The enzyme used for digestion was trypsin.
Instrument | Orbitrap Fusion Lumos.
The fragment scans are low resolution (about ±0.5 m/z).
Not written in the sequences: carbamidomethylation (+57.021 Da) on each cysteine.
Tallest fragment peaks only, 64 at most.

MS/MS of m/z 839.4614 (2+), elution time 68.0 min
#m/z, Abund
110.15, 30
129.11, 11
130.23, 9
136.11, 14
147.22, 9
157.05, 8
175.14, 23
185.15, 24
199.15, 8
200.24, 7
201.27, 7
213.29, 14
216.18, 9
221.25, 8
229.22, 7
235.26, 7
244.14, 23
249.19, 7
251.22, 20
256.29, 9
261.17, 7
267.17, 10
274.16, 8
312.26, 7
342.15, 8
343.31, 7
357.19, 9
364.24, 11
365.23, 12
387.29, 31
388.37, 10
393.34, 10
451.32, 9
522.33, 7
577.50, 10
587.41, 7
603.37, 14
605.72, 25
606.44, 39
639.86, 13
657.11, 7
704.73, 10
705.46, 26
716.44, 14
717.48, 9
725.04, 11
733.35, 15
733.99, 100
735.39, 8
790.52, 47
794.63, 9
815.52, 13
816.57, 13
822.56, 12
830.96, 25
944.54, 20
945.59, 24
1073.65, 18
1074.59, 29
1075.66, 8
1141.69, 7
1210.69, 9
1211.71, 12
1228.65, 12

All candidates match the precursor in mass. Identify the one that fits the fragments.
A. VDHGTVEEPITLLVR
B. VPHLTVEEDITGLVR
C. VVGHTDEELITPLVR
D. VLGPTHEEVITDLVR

Option: D; peptide: VLGPTHEEVITDLVR. The number of matched b and y ions is 3 for A, 5 for B, 6 for C and 15 for D.

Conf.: 99%
Ion assignments: {"175.14": "y1", "274.16": "y2", "387.29": "y3", "603.37": "y5", "716.44": "y6", "815.52": "y7", "1073.65": "y9", "1210.69": "y10", "733.35": "y13(2+)", "213.29": "b2", "157.05": "y1-H2O", "256.29": "y2-H2O", "587.41": "b6-H2O", "185.15": "a2", "944.54": "y8 or b9-H2O", "110.15": "immonium H", "388.37": "y3 13C"}